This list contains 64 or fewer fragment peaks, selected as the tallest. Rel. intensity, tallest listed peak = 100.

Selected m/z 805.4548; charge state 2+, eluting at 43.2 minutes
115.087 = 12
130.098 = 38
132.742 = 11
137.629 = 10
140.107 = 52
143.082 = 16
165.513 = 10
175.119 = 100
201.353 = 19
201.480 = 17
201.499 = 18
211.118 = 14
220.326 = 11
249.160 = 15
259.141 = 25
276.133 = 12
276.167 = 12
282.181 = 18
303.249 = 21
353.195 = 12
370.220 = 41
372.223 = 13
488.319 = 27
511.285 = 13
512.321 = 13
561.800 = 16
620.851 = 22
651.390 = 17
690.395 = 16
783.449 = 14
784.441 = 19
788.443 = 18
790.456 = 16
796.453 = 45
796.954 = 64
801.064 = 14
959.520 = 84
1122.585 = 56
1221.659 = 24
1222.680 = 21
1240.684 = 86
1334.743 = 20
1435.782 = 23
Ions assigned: y1 at 175.119, y2 at 276.167, y4 at 488.319, y9 at 959.520, y11 at 1240.684, y11 2+ at 620.851, b2 at 143.082, b4 at 370.220, b6 at 651.390, b11 at 1122.585, b11 2+ at 561.800, b12 at 1221.659, b13 at 1334.743, b14 at 1435.782, y2-NH3 at 259.141, y3-NH3 at 372.223, y11-H2O at 1222.680, y12-NH3 2+ at 690.395, b4-NH3 at 353.195, a2 at 115.087, precursor-H2O 2+ at 796.453, internal PK(+56.03) at 282.181, precursor-H2O 2+ 13C at 796.954
Candidate: AAARPK(+56.03)PSASEVLTR [very likely, 90%]
Precursor mass error: +0.2 ppm; Matched intensity: 68%; Bond coverage: 7 of 14; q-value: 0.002; Order not fixed by the main ion series: A3-R4, P5-K6, P7-E11

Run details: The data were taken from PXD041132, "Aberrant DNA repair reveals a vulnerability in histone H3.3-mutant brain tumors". The sample under study is from Homo sapiens. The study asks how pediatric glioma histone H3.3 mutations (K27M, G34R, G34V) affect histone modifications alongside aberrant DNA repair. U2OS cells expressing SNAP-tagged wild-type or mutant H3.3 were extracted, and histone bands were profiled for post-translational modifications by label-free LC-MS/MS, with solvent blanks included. Sample details: strain: U2OS; material: cells (histone gel bands from total extract). Protein digestion was performed with trypsin. MS instrument: Q Exactive HF | fragmentation: HCD.